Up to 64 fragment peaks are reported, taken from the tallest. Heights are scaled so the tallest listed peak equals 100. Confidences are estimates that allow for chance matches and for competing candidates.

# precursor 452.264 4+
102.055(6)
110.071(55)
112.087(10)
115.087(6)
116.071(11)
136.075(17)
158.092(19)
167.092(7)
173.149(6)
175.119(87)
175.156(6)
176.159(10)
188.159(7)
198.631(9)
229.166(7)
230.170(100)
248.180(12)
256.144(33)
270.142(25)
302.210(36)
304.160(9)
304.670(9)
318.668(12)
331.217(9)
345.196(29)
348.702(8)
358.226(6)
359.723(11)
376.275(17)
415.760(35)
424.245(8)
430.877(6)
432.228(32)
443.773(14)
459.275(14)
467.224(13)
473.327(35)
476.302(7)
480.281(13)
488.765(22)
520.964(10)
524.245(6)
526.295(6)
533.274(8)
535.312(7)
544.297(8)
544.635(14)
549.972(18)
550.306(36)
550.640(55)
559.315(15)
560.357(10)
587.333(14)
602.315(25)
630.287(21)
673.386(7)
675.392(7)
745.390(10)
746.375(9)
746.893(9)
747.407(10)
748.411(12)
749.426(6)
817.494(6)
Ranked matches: {"(tmt)-QK(tmt)DEEDK(tmt)AR": "high, 99%"}
Explained intensity: 35%
Bonds covered: 7 of 8
Organism: Mus musculus
Neutral mass: 1805.027 Da
Order taken from the database: K2-D3
Peak assignments: 175.119 -> y1+, 302.210 -> y3++, 359.723 -> y4++, 424.245 -> y5++, 488.765 -> y6++, 358.226 -> b1+, 415.760 -> b3++, 480.281 -> b4++, 602.315 -> b6++, 520.964 -> b7+++, 158.092 -> y1-NH3+, 102.055 -> imm E, 112.087 -> imm R-NH3, 230.170 -> whole tag

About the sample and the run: Sample species: Mus musculus. Affinity purification of biotin-tagged PI3K p110δ from primary mouse CD4+ T cells, compared with control purifications from BirA-only mice, identifies the p110δ interactome. Purifications from unstimulated and TCR-stimulated cells were compared, and the interactome of naïve CD4+ T cells was compared with that of IL-2-expanded T cell blasts. Three independent experiments were TMT10plex-labelled and pooled. Conditions of this sample: material: CD4+ T cell blasts; extract: streptavidin affinity purification; mixed: p110δ-AviTag vs control pull-down, unstimulated vs TCR-stimulated. Enzymatic digestion was performed using trypsin. The mass spectrometer used was Q Exactive Plus, with HCD as the fragmentation method.